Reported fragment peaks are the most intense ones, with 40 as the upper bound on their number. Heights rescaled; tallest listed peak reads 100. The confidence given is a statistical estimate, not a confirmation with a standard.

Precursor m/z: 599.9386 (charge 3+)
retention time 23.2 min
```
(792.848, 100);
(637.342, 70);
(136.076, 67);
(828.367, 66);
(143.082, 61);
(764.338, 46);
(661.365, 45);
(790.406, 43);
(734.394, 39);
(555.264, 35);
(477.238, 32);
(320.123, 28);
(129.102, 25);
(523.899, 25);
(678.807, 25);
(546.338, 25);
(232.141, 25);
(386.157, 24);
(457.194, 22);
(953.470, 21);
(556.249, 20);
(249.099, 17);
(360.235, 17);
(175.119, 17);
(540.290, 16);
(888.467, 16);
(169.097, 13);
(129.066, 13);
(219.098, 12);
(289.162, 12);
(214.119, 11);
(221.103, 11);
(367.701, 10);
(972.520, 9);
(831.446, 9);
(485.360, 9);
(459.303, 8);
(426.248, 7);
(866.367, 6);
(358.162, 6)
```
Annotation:
* 175.119 = y1 +R
* 232.141 = y2 +G
* 289.162 = y3 +G
* 866.367 = y9
* 678.807 = y14^2
* 764.338 = y17^2 +GGG
* 792.848 = y18^2 +G
* 828.367 = y19^2 +A
* 143.082 = b2 +AA
* 214.119 = b3 +A
* 556.249 = b9
* 129.066 = int AG
* 136.076 = immonium Y
Proposed peptides:
#1 AAAGGGGGGGRYYGGGNEGGR - 0.90
Formula: C72H108N28O27 | Monoisotopic mass: 1796.7939 Da | Matched intensity: 44% | Bond coverage: 9 of 20 | Source protein: Heterogeneous nuclear ribonucleoprotein L (Hnrnpl, Q8R081) | Organism: Mus musculus | Neutral mass: 1796.794 Da | Residues whose order the peaks leave open: G10-Y12, Y13-E18

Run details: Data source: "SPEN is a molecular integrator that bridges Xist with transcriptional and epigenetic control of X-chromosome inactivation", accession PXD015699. Source species: Mus musculus. Nuclear extracts from 50 million cells, sonication and Benzonase digestion, overnight GFP-trap magnetic agarose immunoprecipitation, five washes. Recorded for this sample: material: nuclear extract; extract: GFP-trap immunoprecipitate. Digestion of the proteins employed trypsin. The instrument was Q Exactive HF-X, and the fragmentation method was HCD.